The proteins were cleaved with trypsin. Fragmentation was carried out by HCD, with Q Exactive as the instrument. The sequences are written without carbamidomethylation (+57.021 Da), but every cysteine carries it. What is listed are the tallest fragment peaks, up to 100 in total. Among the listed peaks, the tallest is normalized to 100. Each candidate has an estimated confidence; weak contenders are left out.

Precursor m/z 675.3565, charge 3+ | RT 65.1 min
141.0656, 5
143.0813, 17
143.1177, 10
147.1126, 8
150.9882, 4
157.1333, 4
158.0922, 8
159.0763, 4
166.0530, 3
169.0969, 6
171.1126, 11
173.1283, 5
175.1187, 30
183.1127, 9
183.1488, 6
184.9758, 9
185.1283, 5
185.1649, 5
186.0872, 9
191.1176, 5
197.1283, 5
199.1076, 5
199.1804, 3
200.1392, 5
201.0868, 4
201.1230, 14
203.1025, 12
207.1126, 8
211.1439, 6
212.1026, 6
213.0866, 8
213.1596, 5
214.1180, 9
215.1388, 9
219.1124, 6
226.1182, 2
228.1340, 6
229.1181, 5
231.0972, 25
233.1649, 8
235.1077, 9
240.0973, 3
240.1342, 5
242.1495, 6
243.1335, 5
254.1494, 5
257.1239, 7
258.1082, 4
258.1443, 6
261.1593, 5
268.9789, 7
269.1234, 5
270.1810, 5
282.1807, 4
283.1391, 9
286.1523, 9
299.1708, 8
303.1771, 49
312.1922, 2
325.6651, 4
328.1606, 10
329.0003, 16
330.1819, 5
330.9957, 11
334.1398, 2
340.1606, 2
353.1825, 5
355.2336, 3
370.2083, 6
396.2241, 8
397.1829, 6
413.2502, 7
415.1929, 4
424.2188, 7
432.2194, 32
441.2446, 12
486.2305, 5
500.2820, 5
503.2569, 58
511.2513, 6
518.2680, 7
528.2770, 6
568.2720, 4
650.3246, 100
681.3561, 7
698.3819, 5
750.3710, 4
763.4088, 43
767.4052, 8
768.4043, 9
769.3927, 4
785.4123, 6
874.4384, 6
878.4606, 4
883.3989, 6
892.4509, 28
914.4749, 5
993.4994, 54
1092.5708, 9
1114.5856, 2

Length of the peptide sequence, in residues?
Number of residues: 19.

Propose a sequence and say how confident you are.
AAANLSGLSFVTELFAEQR
Reliability: 99%
Alternatives: none close

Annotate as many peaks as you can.
650.3246: y5; 503.2569: y4; 993.4994: y8; 303.1771: y2; 763.4088: y6; 432.2194: y3; 175.1187: y1; 892.4509: y7; 231.0972: internal-TE; 143.0813: b2; 201.1230: internal-LS; 203.1025: internal-TE-CO; 441.2446: b5; 171.1126: internal-GL; 143.1177: internal-GL-CO; 328.1606: b4; 215.1388: internal-EL-CO; 235.1077: internal-SF; 186.0872: internal-AN; 214.1180: b3; 286.1523: y2-NH3; 1092.5708: y9; 183.1127: internal-LS-H2O; 767.4052: b9-H2O; 299.1708: internal-ANL; 233.1649: internal-LF-CO; 207.1126: internal-SF-CO; 213.0866: internal-TE-H2O; 158.0922: y1-NH3; 257.1239: internal-AAN; 424.2188: b5-NH3; 413.2502: a5; 681.3561: b8-NH3; 258.1443: internal-LSG; 228.1340: internal-NL; 874.4384: y7-H2O; 219.1124: internal-FA; 528.2770: b6; 785.4123: b9; 370.2083: internal-AANL; 511.2513: b6-NH3; 240.1342: internal-LSG-H2O; 200.1392: internal-NL-CO; 173.1283: internal-LS-CO; 914.4749: b10-H2O; 698.3819: b8; 500.2820: a6; 191.1176: internal-FA-CO; 486.2305: y4-NH3; 261.1593: internal-LF; 243.1335: internal-EL; 201.0868: internal-AE; 415.1929: y3-NH3; 568.2720: b7-NH3; 258.1082: internal-EQ; 325.6651: y5 2+; 240.0973: internal-EQ-H2O; 1114.5856: b12-H2O

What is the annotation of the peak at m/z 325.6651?
The ion at m/z 325.6651 is y5 2+, corresponding to the last 5 residues (FAEQR), charge 2+.

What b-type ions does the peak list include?
b2, b3, b4, b5, b6, b8 and b9.

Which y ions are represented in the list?
y1, y2, y3, y4, y5, y6, y7, y8 and y9.